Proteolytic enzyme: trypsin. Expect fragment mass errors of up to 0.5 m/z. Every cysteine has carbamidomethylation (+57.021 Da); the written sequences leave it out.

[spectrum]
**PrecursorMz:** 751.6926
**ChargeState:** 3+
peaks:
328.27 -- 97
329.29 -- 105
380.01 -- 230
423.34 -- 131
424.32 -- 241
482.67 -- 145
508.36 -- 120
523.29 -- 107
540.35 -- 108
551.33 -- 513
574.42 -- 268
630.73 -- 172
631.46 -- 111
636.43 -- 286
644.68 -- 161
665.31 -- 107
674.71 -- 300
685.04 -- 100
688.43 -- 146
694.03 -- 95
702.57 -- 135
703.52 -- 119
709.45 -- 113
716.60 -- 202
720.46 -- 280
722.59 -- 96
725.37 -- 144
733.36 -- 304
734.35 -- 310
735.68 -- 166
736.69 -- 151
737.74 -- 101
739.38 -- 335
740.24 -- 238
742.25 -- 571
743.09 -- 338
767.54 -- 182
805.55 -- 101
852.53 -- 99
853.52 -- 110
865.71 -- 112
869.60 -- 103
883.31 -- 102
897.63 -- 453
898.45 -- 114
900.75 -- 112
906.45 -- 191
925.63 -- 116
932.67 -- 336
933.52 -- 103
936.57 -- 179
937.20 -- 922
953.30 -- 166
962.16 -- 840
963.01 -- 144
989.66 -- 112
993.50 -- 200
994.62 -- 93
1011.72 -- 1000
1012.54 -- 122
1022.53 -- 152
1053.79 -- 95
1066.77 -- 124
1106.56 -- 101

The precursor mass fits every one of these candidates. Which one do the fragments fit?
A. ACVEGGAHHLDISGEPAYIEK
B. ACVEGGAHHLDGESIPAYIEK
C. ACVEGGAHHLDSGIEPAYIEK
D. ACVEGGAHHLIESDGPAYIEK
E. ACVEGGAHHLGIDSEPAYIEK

Choice A, ACVEGGAHHLDISGEPAYIEK. b and y ions with a match: 16 for A, 11 for B, 12 for C, 10 for D and 12 for E.

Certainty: firm, 99%
Fragment ions:
y19^2 1011.72
y18^2 962.16
y17^2 897.63
b18^2 932.67
b13^2 or y19^3 674.71
y6 720.46
b11^2 or b6 574.42
y9 993.50
y8 906.45
b15^2 767.54
b12^2 630.73
b19^2 989.66
y10 1106.56
b14-H2O^2 694.03
y9+i 994.62